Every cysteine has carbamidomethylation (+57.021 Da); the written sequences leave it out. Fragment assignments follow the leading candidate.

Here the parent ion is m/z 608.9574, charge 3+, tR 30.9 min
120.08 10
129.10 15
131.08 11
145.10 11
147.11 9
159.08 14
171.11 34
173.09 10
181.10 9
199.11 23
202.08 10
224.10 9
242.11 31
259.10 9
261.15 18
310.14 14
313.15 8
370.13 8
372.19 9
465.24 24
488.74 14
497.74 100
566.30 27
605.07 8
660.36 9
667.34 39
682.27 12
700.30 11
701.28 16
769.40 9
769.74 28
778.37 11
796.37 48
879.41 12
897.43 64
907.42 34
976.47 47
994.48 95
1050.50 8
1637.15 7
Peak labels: y10^2 at 497.74; y10 at 994.48; y9 at 897.43; y8 at 796.37; y10-18 at 976.47; y7 at 667.34; internal GL at 171.11; b3-18 at 242.11; y5 at 465.24; internal PT at 199.11; y3 at 261.15; b8-17 at 701.28; y1-18 at 129.10; y10-18^2 at 488.74; b2 at 159.08; y9-18 at 879.41; y8-18 at 778.37; internal TA-28 at 145.10; y3^2 at 131.08; internal TA at 173.09; immonium F at 120.08; internal NS at 202.08; internal NSG at 259.10; internal NSGL at 372.19; y1 at 147.11; internal PT-18 at 181.10; b4-18 at 313.15
Plausible peptides:
- ASTAENSGLPTETTGFGGK [almost certain]
Calculated mass: 1823.8537 Da | Share of listed intensity explained: 79% | Taxon: Caenorhabditis elegans | Measured neutral mass: 1823.850 Da | Residues whose order the peaks leave open: A1-S2, T3-L9, G15-F16

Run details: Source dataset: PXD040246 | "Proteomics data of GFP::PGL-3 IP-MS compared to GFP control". The biological material was derived from Caenorhabditis elegans. Recorded for this sample: material: embryos; treatment: heat stress (26 °C); extract: GFP-Trap immunoprecipitation. The proteins underwent trypsin digestion. Run on Orbitrap Exploris 480, fragmented with HCD.